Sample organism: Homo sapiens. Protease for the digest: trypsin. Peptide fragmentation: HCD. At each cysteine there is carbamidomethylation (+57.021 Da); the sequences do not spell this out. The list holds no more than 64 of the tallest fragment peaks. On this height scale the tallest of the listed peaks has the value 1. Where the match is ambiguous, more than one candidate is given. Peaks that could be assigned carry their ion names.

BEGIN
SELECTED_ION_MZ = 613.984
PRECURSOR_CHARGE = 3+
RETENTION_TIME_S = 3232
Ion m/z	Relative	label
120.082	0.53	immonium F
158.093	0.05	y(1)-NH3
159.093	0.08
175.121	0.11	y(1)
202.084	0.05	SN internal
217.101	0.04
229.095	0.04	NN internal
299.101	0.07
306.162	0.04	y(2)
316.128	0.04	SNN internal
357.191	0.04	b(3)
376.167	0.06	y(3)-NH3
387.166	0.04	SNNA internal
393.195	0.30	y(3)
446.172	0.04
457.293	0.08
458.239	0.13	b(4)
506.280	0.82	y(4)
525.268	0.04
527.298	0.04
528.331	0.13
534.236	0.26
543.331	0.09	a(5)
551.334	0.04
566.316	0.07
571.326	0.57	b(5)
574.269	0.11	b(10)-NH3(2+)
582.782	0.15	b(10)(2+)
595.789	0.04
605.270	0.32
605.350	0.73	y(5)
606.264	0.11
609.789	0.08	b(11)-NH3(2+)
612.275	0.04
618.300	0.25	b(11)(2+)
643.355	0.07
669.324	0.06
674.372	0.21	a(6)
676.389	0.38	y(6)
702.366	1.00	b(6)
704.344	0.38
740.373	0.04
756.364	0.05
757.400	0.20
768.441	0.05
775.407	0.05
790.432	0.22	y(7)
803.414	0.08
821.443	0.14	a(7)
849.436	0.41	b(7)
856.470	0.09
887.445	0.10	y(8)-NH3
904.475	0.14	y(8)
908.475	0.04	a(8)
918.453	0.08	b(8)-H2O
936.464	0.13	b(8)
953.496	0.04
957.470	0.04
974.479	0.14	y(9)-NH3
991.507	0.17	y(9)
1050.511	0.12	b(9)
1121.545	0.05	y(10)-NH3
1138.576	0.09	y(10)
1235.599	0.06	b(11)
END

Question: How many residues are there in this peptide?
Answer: 16 amino acid residues.

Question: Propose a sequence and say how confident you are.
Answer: RAETLMFSNNAVISMR (99%)

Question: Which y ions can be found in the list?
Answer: y1, y2, y3, y4, y5, y6, y7, y8, y9 and y10.

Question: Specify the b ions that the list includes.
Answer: b3, b4, b5, b6, b7, b8, b9, b10 and b11.

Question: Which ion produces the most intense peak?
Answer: The m/z 702.366 peak is b(6), meaning the first 6 residues (RAETLM), charge 1+.

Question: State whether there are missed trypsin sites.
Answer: The count is 1, after R1.